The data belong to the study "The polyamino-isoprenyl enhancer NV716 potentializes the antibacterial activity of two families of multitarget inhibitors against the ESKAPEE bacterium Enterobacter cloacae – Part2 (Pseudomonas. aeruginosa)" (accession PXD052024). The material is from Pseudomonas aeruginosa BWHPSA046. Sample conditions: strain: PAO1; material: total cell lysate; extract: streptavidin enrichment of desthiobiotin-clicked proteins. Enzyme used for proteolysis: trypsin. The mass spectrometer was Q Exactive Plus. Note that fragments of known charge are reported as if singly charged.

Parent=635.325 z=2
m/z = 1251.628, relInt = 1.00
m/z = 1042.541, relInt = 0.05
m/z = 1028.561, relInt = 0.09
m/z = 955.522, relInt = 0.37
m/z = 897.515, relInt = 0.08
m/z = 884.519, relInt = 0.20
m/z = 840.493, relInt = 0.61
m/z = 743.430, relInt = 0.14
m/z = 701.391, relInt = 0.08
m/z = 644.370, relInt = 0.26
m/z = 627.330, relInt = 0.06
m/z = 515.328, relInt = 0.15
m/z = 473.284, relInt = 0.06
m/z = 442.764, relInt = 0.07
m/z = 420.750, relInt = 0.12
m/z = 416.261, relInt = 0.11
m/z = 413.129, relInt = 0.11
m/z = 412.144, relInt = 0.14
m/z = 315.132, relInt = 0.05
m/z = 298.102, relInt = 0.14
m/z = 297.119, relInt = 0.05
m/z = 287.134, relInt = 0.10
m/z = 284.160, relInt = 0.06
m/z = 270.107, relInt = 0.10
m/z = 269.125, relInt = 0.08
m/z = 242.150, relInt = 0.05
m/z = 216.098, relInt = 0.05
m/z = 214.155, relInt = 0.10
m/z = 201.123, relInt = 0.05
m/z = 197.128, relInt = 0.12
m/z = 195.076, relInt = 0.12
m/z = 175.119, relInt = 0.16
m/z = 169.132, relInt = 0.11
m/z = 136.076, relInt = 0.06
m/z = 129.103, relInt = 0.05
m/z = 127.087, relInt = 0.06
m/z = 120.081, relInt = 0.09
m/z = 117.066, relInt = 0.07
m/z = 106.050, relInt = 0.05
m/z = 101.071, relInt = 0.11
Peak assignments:
101.071 → a1
169.132 → internal-PV-28
175.119 → y1
197.128 → internal-PV
214.155 → internal-LQ-28
242.150 → internal-LQ
287.134 → a2
297.119 → b2-18
298.102 → b2-17
315.132 → b2
412.144 → b3-18
413.129 → b3-17
416.261 → y3
420.750 → y7^2
515.328 → y4
644.370 → y5
743.430 → y6
840.493 → y7
955.522 → y8
Putative peptide: QE[Carbamidomethyl]DPVEVLQR
Assignment confidence: favoured, 75%